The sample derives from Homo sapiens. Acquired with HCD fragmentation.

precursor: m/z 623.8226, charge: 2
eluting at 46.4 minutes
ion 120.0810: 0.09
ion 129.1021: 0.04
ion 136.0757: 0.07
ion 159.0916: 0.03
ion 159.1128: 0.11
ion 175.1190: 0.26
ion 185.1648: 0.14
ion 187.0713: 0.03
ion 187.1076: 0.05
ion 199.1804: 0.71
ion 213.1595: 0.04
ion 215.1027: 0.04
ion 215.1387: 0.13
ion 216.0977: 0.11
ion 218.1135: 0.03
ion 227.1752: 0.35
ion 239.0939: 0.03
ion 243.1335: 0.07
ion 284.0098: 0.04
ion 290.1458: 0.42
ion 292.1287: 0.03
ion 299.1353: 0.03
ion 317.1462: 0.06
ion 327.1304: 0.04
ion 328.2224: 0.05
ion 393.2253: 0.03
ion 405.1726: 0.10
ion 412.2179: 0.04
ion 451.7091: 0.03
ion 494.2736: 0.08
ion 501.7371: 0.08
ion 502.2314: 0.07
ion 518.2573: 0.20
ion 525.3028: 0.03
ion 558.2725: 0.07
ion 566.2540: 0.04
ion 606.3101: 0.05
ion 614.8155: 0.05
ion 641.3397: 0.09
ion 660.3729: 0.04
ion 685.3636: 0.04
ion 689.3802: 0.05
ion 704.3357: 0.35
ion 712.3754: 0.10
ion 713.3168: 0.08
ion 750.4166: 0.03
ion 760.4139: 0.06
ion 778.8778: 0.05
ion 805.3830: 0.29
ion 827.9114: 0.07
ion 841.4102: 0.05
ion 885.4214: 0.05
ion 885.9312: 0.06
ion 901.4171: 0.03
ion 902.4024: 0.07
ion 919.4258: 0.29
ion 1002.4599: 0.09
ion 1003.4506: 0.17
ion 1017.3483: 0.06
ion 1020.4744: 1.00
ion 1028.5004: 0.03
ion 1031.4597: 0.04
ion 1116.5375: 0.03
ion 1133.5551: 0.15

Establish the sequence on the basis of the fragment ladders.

The 2+ precursor ion, m/z 623.8226, has neutral mass 1245.631 Da.

Reading from the C-terminal end, the y series starts at water plus a proton (19.018):
y1 175.1190: +156.1012 = R
y2 290.1458: +115.0268 = D
y3 405.1726: +115.0268 = D
y4 518.2573: +113.0847 = L/I
y5 704.3357: +186.0784 = W
y6 805.3830: +101.0473 = T
y7 919.4258: +114.0428 = N
y8 1020.4744: +101.0486 = T
y9 1133.5551: +113.0807 = L/I
Whole peptide (MH+) minus the last y ion: 113.08 = L/I

Starting from a proton (1.007), the b series reads from the N-terminus:
b2 227.1752: +226.1679 = possibly L/I + L/I
b3 328.2224: +101.0472 = T

With a calculated mass of 1245.635 Da, ILTNTWLDDR is the matched peptide. The ladders do not distinguish L from I.

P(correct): 99%
Labelled peaks:
W immonium	159.0916
y1	175.1190
a2	199.1804
internal-LT	215.1387
internal-TN	216.0977
b2	227.1752
y2	290.1458
internal-TNT-H2O	299.1353
internal-TNT	317.1462
b3	328.2224
y3	405.1726
y8-H2O^2	501.7371
y8-NH3^2	502.2314
y4	518.2573
b5-H2O	525.3028
y9-H2O^2	558.2725
precursor-H2O^2	614.8155
y5	704.3357
y6	805.3830
y7-H2O	901.4171
y7-NH3	902.4024
y7	919.4258
y8-H2O	1002.4599
y8-NH3	1003.4506
y8	1020.4744
y9-NH3	1116.5375
y9	1133.5551